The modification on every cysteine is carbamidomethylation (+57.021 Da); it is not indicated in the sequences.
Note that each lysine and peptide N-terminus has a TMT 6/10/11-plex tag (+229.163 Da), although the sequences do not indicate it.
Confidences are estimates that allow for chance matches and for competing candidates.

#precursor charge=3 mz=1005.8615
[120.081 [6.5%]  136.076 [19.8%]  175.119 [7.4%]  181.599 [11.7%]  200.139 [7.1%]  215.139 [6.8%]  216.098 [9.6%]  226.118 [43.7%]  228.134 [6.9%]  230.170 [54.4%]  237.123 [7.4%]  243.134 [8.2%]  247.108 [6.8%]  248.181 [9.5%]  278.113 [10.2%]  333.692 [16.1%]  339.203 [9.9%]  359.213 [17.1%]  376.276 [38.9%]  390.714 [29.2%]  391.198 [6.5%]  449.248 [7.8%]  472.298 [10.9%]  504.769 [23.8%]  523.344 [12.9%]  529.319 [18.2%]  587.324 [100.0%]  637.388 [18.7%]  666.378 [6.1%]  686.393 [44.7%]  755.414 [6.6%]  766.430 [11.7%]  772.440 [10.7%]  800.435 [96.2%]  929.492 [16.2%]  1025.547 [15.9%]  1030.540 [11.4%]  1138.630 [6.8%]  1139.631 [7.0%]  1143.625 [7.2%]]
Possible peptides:
1. ELDVNPQLSQYNLELTYENFK - near certain, 99%
Modifications: only the fixed ones
Monoisotopic mass: 3014.5643 Da
Mass error: -0.5 ppm
Matched intensity: 80%
Protein: tRNA (guanine(37)-N1)-methyltransferase (Trmt5, A6HC55)
Position in protein: 153-173
Precursor neutral mass: 3014.563 Da
Annotated peaks: 376.276 = y1+, 523.344 = y2+, 637.388 = y3+, 766.430 = y4+, 929.492 = y5+, 1030.540 = y6+, 1143.625 = y7+, 359.213 = b1+, 472.298 = b2+, 587.324 = b3+, 686.393 = b4+, 800.435 = b5+, 1025.547 = b7+, 1138.630 = b8+, 772.440 = a5+, 200.139 = int. NL-CO, 215.139 = int. LT, 216.098 = int. SQ, 226.118 = int. PQ, 228.134 = int. NL, 243.134 = int. LE, 278.113 = int. YN, 339.203 = int. PQL, 391.198 = int. YNL, 120.081 = immonium F, 136.076 = immonium Y, 230.170 = whole tag, 1139.631 = b8+ isotope

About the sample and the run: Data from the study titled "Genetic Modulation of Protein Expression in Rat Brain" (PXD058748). organism=Rattus norvegicus. Sample details: material: whole brain. The sample was digested using trypsin. MS2 spectra: HCD, acquired on Orbitrap Fusion.